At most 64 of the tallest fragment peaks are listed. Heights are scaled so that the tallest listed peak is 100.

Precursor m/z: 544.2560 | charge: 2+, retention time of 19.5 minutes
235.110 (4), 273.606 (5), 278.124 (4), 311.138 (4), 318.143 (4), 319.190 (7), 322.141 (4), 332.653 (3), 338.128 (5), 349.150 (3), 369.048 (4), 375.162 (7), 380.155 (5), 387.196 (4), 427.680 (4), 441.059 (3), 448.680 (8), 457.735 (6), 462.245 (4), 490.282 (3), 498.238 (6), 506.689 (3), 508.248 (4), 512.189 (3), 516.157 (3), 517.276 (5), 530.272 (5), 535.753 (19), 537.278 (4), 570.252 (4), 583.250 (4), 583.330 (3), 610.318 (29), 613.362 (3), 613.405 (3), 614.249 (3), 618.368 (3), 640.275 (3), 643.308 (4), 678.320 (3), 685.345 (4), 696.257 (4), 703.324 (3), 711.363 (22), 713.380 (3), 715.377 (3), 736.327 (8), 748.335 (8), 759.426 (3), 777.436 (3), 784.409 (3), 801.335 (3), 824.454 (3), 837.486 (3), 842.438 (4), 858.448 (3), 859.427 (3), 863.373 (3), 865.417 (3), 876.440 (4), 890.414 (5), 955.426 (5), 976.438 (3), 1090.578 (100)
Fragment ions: 610.32 = y6; 711.36 = y7 +T; 858.45 = y8 +F; 535.75 = precursor-NH3 2+
Peptide candidates:
1) GGDFTGAYTAK, highly likely, 90%
Elemental formula: C48H70N12O17
Matched intensity: 18%
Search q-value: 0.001
Order not fixed by the main ion series: G1-D3, G6-K11

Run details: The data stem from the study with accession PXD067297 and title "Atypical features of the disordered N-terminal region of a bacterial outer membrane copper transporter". Organism(s): Caulobacter vibrioides NA1000. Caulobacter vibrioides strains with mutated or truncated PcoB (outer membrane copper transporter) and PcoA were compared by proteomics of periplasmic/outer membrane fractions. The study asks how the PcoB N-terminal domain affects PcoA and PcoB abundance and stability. Recorded for this sample: strain: NA1000; medium: PYE. Enzymatic digestion was performed using trypsin. These spectra were measured on timsTOF Pro.